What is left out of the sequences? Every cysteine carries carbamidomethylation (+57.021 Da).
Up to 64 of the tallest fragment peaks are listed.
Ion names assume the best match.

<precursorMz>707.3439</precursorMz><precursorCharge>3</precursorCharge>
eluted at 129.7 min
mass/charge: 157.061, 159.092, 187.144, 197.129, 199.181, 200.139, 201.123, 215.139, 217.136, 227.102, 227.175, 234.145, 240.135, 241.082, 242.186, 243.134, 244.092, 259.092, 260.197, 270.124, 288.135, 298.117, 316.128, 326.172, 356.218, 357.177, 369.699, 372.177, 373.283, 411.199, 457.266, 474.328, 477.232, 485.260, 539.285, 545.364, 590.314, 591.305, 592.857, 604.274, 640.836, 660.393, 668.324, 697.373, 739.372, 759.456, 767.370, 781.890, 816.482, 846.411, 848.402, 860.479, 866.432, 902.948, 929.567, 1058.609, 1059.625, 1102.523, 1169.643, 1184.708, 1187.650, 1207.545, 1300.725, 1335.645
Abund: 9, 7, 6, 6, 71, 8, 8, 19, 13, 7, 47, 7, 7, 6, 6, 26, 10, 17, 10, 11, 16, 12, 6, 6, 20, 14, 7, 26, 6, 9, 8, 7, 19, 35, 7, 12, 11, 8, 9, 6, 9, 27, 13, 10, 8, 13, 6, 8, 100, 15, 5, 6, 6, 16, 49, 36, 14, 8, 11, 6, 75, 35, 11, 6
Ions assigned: 234.145 (y2 +KS), 477.232 (y5 +GGE), 590.314 (y6 +I), 866.432 (y8 +FE), 1207.545 (y11 +PED), 604.274 (y11^2+), 1335.645 (y12 +K), 668.324 (y12^2+), 781.890 (y14^2+ +NI), 846.411 (y15^2+ +E), 902.948 (y16^2+ +L), 316.128 (b2 +EW), 848.402 (y8-18), 298.117 (b2-18), 411.199 (b3-18), 767.370 (b6-18), 288.135 (a2), 159.092 (immonium W)
Suggested sequence: EWLENIKPEDFEIGGEKS (prob. 99%)
Monoisotopic mass: 2119.0110 Da; Error: -0.5 ppm; Intensity explained: 20%; Bonds covered: 9 of 17; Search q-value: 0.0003; Organism: Aquifex aeolicus
Likely interfering peptide: ILEELGVDATILK/2 at m/z 707.41, with 227.175 (b2), 260.197 (y2), 356.218 (b3), 373.283 (y3), 474.328 (y4), 485.260 (b4), 545.364 (y5), 660.393 (y6), 759.456 (y7), 816.482 (y8), 929.567 (y9), 1058.609 (y10), 1187.650 (y11)

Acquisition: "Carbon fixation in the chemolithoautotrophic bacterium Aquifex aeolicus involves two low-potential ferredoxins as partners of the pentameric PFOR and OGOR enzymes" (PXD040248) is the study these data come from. Species of origin: Aquifex aeolicus. Sample conditions: strain: VF5; material: cells; medium: SME mineral medium with H2/CO2 and thiosulfate; time: late exponential phase; extract: soluble fraction. Proteolysis: trypsin. The mass spectrometer used was Q Exactive, with HCD as the fragmentation method.